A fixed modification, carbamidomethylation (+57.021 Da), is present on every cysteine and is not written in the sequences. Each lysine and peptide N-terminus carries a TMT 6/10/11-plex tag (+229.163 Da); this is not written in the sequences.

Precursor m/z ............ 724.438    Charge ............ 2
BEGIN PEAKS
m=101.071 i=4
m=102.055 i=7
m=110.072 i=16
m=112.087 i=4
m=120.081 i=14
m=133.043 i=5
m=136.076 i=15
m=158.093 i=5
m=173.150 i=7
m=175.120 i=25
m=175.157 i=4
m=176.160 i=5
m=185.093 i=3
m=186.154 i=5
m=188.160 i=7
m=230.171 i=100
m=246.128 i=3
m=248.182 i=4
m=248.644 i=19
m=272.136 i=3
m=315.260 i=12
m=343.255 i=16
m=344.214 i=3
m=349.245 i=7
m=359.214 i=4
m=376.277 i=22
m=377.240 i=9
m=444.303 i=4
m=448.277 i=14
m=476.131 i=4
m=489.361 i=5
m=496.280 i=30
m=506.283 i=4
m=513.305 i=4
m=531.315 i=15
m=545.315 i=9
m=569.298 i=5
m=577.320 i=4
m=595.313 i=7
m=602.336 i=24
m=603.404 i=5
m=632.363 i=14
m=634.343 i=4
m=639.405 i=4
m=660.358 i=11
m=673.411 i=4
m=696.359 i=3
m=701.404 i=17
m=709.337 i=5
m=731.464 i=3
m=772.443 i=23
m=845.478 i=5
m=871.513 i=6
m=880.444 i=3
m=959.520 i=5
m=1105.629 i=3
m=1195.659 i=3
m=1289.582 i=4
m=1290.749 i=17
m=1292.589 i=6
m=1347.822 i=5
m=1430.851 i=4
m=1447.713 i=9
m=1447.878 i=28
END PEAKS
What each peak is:
  376.28 y1
  489.36 y2
  603.40 y3
  731.46 y4
  1105.63 y7
  343.26 b1
  444.30 b2
  845.48 b5
  959.52 b6
  315.26 a1
  1447.88 precursor
  101.07 Q immonium
  133.04 C(cam) immonium
  230.17 intact tag
Putative peptide: LTCLQNLK
Estimated confidence: fairly high
Other candidates: none close
Molecular formula: C58[13C]8H116N14[15N]2O17S | Calculated monoisotopic mass: 1446.8634 Da | Bonds covered: 6 of 7 | Neutral mass: 1446.861 Da | Order not shown by the fragments: C3-L4

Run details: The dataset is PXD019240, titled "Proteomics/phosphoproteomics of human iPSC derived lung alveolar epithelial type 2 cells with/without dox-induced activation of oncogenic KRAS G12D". In terms of species, the sample is from Homo sapiens. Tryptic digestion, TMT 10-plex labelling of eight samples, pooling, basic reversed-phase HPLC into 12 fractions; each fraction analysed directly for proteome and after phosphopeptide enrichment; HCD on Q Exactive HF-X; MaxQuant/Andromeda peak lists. Sample conditions: strain: iPSC line with NKX2-1 GFP and SFTPC tdTomato reporters; material: iPSC-derived alveolar epithelial type 2 cells; genotype: doxycycline-inducible KRAS G12D in AAVS1; extract: whole proteome; tmt mix: doxycycline vs vehicle. Protease used: trypsin. Measurements were performed with Q Exactive HF-X as the instrument. Multiply charged fragments may be listed at their singly charged m/z, since the data were charge-deconvoluted.